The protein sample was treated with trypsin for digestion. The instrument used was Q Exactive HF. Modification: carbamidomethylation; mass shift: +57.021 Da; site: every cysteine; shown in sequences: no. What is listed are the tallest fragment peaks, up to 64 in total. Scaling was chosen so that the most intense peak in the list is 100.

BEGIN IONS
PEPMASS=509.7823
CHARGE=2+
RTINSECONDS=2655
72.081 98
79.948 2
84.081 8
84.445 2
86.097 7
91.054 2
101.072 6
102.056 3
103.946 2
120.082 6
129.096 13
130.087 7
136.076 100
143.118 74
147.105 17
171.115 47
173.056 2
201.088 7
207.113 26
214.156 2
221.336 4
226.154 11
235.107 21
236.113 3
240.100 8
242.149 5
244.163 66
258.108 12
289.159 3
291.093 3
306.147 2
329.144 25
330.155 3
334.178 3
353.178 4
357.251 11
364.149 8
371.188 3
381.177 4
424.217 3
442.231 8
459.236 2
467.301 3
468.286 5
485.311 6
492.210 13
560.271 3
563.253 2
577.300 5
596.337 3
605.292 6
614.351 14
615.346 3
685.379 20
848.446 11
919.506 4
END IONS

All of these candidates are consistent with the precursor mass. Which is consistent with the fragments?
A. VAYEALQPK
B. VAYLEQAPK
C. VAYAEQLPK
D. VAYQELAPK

Option: C; peptide: VAYAEQLPK. Count the b and y ions that match: 7 for A, 6 for B, 9 for C and 6 for D.

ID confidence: secure
Matched peaks: 136.076 [immonium Y] | 72.081 [immonium V] | 143.118 [a2] | 244.163 [y2] | 171.115 [b2] | 207.113 [AY-CO internal] | 235.107 [AY internal] | 685.379 [y6] | 614.351 [y5] | 492.210 [YAEQ internal] | 258.108 [EQ internal] | 357.251 [y3] | 848.446 [y7] | 226.154 [y2-H2O] | 84.081 [immonium K-NH3] | 364.149 [YAE internal] | 442.231 [AEQL internal] | 240.100 [EQ-H2O internal] | 201.088 [AE internal] | 130.087 [y1-NH3] | 86.097 [immonium L/I] | 101.072 [immonium Q] | 485.311 [y4] | 468.286 [y4-NH3] | 242.149 [QL internal] | 919.506 [y8] | 467.301 [y4-H2O] | 102.056 [immonium E] | 236.113 [AY internal 13C] | 596.337 [y5-H2O] | 334.178 [b3] | 306.147 [AYA internal] | 214.156 [QL-CO internal]